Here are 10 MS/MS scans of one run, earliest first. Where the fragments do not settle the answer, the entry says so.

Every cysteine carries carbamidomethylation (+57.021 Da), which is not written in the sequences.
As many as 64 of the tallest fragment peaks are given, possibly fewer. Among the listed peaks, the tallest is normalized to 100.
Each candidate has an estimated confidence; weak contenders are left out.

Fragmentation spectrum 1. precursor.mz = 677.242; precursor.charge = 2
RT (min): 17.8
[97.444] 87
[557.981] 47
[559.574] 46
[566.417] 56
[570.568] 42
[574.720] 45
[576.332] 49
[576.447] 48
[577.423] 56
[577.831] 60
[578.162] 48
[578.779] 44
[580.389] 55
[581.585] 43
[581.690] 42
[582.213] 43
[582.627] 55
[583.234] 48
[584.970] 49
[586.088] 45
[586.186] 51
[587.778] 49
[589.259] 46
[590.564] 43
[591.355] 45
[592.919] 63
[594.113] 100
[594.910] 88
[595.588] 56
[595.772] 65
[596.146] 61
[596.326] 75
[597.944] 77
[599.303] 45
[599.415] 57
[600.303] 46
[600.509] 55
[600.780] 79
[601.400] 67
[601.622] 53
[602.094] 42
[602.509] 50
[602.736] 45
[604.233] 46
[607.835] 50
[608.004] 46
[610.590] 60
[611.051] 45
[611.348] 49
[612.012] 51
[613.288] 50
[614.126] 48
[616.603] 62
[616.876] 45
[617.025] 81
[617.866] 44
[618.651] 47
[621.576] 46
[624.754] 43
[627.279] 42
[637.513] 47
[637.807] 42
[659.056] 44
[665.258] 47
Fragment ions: -
Rank 1: no peptide assigned

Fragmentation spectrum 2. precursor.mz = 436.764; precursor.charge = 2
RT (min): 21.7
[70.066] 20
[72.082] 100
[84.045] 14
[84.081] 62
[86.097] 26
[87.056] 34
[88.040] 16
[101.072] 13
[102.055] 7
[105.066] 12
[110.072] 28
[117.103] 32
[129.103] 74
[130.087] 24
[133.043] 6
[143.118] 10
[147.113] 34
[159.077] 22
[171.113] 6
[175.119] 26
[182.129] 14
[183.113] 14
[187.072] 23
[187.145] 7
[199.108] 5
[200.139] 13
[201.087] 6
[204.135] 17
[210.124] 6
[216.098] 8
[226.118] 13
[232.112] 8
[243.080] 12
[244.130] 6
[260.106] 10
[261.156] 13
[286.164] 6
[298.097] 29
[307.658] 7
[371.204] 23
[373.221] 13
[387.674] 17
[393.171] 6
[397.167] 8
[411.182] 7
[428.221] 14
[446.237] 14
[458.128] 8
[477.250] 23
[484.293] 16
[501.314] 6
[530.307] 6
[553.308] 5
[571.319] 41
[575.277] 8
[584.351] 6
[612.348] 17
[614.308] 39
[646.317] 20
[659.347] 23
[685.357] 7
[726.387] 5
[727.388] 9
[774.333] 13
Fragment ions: -
Rank 1: unidentified

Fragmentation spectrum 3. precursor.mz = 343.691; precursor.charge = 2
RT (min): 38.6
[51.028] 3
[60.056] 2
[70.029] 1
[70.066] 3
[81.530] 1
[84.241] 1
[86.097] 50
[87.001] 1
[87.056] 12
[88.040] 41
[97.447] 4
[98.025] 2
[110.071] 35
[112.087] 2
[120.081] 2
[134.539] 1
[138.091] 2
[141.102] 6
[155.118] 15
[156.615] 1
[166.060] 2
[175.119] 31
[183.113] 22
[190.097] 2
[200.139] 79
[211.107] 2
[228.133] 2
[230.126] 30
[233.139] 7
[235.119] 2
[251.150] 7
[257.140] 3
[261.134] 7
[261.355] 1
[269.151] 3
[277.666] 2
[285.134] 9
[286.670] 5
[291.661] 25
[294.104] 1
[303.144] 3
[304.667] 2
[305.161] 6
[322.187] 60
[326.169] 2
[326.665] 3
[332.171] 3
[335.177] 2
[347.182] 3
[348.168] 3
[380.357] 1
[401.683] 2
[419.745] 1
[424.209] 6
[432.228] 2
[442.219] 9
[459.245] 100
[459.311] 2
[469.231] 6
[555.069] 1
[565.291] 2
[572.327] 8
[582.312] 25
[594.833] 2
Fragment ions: -
Rank 1: unassigned

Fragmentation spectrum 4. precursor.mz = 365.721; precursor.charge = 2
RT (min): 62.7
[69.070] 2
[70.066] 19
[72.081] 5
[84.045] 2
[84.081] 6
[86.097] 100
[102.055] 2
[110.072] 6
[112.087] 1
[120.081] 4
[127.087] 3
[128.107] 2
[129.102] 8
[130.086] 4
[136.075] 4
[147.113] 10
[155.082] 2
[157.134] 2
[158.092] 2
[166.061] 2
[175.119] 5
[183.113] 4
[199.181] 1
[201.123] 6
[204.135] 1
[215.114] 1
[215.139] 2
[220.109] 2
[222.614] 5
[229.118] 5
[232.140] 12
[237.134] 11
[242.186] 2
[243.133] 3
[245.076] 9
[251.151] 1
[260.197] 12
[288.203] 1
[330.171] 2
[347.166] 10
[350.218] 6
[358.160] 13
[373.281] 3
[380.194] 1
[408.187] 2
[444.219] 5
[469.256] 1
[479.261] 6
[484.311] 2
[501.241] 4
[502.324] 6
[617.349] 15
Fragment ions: -
Rank 1: no peptide assigned

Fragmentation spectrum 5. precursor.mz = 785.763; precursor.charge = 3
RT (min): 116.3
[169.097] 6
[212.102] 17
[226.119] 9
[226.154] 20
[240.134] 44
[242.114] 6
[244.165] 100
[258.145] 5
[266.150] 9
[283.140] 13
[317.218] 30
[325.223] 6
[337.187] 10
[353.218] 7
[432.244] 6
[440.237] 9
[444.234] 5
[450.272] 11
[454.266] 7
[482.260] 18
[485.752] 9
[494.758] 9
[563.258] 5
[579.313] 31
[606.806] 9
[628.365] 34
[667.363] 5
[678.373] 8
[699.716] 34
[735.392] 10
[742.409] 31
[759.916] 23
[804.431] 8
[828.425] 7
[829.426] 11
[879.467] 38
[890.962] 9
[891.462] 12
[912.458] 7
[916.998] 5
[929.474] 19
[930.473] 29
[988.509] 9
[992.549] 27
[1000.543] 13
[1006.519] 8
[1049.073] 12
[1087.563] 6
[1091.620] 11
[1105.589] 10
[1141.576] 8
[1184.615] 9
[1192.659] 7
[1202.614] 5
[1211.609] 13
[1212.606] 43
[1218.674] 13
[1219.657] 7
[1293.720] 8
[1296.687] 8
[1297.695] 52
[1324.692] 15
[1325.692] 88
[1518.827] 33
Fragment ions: -
Rank 1: not identified

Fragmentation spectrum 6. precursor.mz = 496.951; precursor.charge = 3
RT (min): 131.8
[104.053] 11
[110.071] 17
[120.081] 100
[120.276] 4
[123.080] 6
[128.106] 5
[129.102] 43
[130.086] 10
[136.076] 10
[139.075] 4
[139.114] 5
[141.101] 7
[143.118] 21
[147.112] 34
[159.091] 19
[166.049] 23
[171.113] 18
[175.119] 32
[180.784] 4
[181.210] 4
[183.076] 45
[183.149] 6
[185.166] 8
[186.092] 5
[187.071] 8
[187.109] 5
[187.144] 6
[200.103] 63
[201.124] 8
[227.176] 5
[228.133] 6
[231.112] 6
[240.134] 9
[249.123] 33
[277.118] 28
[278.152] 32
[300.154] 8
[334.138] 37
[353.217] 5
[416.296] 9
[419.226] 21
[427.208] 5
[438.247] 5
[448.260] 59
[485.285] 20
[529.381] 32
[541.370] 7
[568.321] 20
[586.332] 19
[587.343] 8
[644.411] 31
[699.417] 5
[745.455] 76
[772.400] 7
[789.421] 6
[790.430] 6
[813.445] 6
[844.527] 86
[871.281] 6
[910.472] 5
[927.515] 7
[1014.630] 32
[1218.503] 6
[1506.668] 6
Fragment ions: -
Rank 1: none found

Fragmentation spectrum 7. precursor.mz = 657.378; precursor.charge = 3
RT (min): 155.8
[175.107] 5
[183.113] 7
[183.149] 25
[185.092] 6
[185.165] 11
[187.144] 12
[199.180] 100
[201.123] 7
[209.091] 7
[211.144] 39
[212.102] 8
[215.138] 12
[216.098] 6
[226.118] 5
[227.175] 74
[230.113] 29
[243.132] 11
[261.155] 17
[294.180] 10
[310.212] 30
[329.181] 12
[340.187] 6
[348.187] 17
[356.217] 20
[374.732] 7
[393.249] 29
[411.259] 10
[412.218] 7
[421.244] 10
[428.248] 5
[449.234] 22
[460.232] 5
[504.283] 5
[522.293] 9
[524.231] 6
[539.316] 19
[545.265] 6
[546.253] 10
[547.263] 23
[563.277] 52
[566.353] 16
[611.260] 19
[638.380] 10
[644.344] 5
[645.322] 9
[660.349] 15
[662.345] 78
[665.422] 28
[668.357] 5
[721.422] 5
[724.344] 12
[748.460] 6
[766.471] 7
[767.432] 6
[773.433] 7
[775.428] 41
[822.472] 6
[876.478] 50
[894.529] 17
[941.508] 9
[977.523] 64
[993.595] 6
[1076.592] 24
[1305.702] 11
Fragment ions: 261.16 = y2+ +NK | 348.19 = y3+ +S | 449.23 = y4+ +T | 563.28 = y5+ +N | 662.35 = y6+ +V | 775.43 = y7+ +L | 876.48 = y8+ +T | 977.52 = y9+ +T | 1076.59 = y10+ +V | 1305.70 = y12+ +TQ | 227.18 = b2+ +LL | 356.22 = b3+ +E | 566.35 = b5+ +PL | 665.42 = b6+ +V | 766.47 = b7+ +T | 894.53 = b8+ +Q | 993.60 = b9+ +V | 545.27 = y5-H2O+ | 546.25 = y5-NH3+ | 645.32 = y6-NH3+ | 748.46 = b7-H2O+ | 199.18 = a2+ | 183.11 = VT-H2O internal | 183.15 = PL-CO internal | 187.14 = TL-CO internal | 201.12 = VT internal | 211.14 = PL internal | 212.10 = TQ-H2O internal | 215.14 = TL internal | 216.10 = NT internal | 230.11 = TQ internal | 243.13 = LE internal | 310.21 = PLV internal | 329.18 = VTQ internal | 340.19 = LEP internal | 411.26 = PLVT internal | 428.25 = VTQV internal | 539.32 = PLVTQ internal
Rank 1: LLEPLVTQVTTLVNTSNK
Match probability: 0.95
Modified residues: none
Formula: C87H152N22O29
Bond coverage: 14 of 17

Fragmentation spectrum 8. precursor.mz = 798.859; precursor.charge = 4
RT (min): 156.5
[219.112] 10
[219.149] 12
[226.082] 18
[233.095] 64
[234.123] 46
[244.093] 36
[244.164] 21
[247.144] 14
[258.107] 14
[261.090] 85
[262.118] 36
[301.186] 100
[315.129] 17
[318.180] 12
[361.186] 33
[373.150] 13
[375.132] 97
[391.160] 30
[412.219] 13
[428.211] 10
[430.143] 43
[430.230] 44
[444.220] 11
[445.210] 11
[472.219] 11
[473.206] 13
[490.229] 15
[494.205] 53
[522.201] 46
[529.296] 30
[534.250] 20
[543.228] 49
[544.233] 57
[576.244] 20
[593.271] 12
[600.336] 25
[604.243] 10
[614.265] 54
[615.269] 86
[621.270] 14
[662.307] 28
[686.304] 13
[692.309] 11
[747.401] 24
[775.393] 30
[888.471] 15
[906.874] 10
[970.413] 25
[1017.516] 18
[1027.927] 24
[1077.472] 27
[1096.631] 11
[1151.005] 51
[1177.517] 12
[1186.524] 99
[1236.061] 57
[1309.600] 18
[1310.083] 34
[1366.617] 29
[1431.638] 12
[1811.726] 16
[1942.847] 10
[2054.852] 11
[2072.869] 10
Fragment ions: -
Rank 1: no reliable match

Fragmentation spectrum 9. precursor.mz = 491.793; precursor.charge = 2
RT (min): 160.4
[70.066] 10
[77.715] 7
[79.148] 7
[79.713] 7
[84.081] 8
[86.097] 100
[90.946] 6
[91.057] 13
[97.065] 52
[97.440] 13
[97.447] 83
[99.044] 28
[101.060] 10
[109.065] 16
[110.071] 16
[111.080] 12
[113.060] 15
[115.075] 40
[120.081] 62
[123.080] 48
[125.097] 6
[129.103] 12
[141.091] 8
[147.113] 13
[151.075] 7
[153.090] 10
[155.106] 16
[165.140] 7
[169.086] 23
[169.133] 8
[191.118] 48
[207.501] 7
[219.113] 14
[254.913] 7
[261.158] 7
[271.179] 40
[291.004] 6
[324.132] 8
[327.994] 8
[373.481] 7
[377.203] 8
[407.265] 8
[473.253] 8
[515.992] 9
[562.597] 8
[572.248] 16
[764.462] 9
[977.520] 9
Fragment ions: -
Rank 1: unassigned

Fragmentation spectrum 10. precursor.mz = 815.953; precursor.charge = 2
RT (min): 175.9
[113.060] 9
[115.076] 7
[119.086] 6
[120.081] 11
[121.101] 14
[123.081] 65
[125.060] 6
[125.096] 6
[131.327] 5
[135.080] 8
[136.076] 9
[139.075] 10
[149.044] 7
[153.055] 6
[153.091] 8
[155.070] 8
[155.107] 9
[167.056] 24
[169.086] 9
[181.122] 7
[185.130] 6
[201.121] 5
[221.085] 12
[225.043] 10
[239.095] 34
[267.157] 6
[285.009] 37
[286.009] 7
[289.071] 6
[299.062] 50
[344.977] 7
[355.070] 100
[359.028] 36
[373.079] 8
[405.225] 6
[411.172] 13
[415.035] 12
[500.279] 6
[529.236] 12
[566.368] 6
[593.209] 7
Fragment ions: -
Rank 1: unknown

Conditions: Biological source: Mus musculus. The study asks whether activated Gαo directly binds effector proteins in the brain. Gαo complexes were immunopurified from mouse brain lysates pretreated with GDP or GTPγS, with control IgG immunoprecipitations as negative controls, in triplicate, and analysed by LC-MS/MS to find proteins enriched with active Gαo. Recorded for this sample: material: whole brain lysate immunoprecipitate; treatment: anti-Gαo IP, GTPγS; dose: 100 µM nucleotide; extract: gel plug in-gel tryptic digest. Protease: trypsin. Instrument and fragmentation method: Q Exactive Plus, HCD.